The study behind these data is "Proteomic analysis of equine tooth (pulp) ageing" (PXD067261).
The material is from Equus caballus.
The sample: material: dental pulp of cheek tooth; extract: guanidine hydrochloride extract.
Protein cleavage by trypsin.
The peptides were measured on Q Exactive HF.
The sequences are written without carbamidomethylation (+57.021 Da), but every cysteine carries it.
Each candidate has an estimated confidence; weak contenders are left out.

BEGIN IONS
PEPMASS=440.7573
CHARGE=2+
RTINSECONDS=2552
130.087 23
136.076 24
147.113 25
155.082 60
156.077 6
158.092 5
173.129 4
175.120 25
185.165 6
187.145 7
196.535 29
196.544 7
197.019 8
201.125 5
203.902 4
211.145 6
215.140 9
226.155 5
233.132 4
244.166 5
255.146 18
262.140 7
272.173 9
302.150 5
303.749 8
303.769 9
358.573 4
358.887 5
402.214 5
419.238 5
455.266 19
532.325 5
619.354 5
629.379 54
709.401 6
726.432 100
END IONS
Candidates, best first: {"GPPPLFPR": "confident"}
Mods: none
Intensity explained: 60%
Bond coverage: 6 of 7
From protein: Fetuin B (FETUB, F6RRV1)
Residues: 32-39
Precursor neutral mass: 879.500 Da
Termini: one end was not made by the enzyme
Explained peaks: 175.120 [y1] | 272.173 [y2] | 419.238 [y3] | 532.325 [y4] | 629.379 [y5] | 726.432 [y6] | 155.082 [b2] | 158.092 [y1-NH3] | 255.146 [y2-NH3] | 402.214 [y3-NH3] | 709.401 [y6-NH3] | 211.145 [internal-PL] | 455.266 [internal-PPLF]